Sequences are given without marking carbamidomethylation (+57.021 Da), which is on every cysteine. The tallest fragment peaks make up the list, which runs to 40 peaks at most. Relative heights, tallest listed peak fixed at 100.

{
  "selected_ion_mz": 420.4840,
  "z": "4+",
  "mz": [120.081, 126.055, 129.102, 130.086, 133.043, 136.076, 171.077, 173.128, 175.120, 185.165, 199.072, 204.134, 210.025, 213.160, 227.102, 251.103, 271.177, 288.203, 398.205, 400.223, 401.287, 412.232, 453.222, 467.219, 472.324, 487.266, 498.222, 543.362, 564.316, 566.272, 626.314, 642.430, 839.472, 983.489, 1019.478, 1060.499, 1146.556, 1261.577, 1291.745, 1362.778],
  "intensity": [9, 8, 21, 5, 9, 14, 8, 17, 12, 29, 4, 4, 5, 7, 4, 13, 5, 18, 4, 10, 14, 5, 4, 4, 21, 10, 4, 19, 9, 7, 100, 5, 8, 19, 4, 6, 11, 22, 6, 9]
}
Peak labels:
175.120  y1
288.203  y2
401.287  y3
472.324  y4
543.362  y5
642.430  y6
1291.745  y11
1362.778  y12
271.177  y2-NH3
199.072  b2-NH3
1019.478  b9-H2O
133.043  immonium C(cam)
Possible identities:
  NTTAVRPHCVAAILR - very strong
Mods: only the fixed ones | Calculated mass: 1677.9097 Da | Cleavages seen: 8 of 14 | Source protein: Phenylalanine--tRNA ligase beta subunit (NEMVEDRAFT_v1g188942, A7SEN4) | Location: 106-120 | Precursor neutral mass: 1677.907 Da

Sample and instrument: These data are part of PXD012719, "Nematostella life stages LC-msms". Organism: Nematostella vectensis. The study compares proteomes, especially toxin abundances, across life stages of the sea anemone Nematostella vectensis. Unfertilized eggs (4 replicates) were re-run separately from other stages to avoid carry-over of abundant adult toxins, and one adult female sample was re-run for comparability with the earlier dataset. Peptides were produced with trypsin as the protease. For these measurements the instrument was Q Exactive. Where isotope peaks gave a fragment's charge, it was converted to its singly charged m/z.